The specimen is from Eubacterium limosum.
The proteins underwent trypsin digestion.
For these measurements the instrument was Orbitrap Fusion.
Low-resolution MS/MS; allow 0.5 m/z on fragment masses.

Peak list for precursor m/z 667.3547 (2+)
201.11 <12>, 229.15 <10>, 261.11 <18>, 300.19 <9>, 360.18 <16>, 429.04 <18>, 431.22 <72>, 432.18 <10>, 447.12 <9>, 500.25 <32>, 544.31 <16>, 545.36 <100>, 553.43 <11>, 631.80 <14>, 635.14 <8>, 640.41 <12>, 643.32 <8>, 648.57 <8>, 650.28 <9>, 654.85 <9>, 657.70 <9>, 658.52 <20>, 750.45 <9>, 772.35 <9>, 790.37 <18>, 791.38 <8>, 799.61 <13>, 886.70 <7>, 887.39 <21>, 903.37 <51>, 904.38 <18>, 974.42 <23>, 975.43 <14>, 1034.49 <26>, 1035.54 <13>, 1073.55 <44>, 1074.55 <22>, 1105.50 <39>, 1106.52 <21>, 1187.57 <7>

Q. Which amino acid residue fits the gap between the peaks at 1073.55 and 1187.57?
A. Measured gap 114.02 versus residue mass 114.04: a match to asparagine (N).

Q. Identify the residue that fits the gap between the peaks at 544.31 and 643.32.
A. The residue mass of valine (V) is 99.07, which matches the gap of 99.01.

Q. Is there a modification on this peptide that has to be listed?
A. The answer is no.

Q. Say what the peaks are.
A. 261.11 = y2 +NK | 360.18 = y3 +V | 431.22 = y4 +A | 544.31 = y5 +L | 643.32 = y6 +V | 887.39 = y8 +DE | 1034.49 = y9 +F | 1105.50 = y10 +A | 553.43 = y10++ | 229.15 = b2 +DI | 300.19 = b3 +A | 447.12 = b4 +F | 790.37 = b7 +DEV | 903.37 = b8 +L | 974.42 = b9 +A | 1073.55 = b10 +V | 1187.57 = b11 +N | 429.04 = b4-H2O | 201.11 = a2 | 772.35 = y7 or b7-H2O | 658.52 = precursor-H2O++ | 432.18 = y4 M+1 | 791.38 = b7 M+1 | 904.38 = b8 M+1 | 975.43 = b9 M+1 | 1035.54 = y9 M+1 | 1074.55 = b10 M+1 | 1106.52 = y10 M+1

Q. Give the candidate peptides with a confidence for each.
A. DIAFDEVLAVNK
Reliability: 99%
Other contenders: -

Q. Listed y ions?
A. y2, y3, y4, y5, y6, y8, y9 and y10.

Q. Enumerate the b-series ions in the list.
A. b2, b3, b4, b7, b8, b9, b10 and b11.